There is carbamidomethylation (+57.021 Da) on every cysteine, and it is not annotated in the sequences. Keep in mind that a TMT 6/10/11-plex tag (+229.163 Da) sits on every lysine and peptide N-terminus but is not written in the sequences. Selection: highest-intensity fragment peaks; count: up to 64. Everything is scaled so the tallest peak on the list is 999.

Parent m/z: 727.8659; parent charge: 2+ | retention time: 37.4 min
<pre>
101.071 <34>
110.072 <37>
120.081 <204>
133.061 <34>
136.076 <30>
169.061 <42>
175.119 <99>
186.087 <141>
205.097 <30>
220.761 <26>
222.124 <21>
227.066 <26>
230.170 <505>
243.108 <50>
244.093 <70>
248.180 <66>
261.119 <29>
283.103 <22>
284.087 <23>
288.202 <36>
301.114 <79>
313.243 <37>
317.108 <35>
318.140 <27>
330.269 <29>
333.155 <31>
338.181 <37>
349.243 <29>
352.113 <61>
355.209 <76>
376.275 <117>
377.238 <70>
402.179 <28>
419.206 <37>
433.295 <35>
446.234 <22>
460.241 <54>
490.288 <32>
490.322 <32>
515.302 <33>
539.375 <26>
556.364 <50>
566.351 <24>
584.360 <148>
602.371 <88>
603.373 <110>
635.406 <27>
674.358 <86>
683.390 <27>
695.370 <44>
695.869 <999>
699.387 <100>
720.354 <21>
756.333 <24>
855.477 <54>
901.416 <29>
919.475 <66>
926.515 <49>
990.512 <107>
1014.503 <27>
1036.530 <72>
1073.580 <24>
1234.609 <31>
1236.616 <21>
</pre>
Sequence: M[+15.9949]LISNDAFGQN (prob. 0.80); alternatively something unlisted (prob. 0.20)
Fragment annotation:
101.071  Q immonium
120.081  F immonium
133.061  y1
230.170  intact tag
243.108  y2-H2O
244.093  y2-NH3
261.119  y2
301.114  y3-NH3
318.140  y3
490.288  b2
539.375  b3-CH4SO
603.373  b3
855.477  b6-CH4SO
919.475  b6
926.515  b7-CH4SO
990.512  b7
1073.580  b8-CH4SO

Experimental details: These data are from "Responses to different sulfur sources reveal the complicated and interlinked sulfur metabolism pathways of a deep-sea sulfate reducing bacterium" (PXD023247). In terms of species, the sample is from Oceanidesulfovibrio marinus. The digesting enzyme was trypsin. How were the spectra acquired? On Q Exactive Plus, using HCD.